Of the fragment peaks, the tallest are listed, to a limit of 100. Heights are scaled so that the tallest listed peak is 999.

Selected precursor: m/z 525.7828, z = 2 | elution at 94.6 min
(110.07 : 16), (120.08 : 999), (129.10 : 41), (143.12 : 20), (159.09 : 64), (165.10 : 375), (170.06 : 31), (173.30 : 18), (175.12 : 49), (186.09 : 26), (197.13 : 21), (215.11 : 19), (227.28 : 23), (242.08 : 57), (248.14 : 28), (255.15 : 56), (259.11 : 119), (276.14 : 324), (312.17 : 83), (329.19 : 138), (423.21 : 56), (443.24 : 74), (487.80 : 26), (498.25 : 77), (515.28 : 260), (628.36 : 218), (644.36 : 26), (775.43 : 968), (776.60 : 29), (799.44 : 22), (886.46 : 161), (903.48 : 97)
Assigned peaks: imm. F at 120.08, imm. W at 159.09, y1 at 175.12, a2 at 248.14, y2-NH3 at 255.15, b2-NH3 at 259.11, b2 at 276.14, y3-NH3 at 312.17, y3 at 329.19, b3 at 423.21, y4-NH3 at 498.25, y4 at 515.28, y5 at 628.36, y6 at 775.43, y7-NH3 at 886.46, y7 at 903.48
Best match: FQFLWGPR (99%)
Modifications: none | Elemental formula: C53H71N13O10 | Monoisotopic mass: 1049.5447 Da | Mass error: +6.0 ppm | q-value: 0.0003 | Source protein: Melanoma-associated antigen B2 (MAGEB2, O15479) | Position in protein: 271-278 | Species: Homo sapiens

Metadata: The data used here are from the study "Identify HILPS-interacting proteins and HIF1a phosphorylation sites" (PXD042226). The sample was prepared from Homo sapiens. Sample details: material: RNA pull-down eluate; treatment: bait: biotinylated sense HILPS RNA. Digestion: trypsin. Spectra were acquired by HCD fragmentation; the instrument was Q Exactive.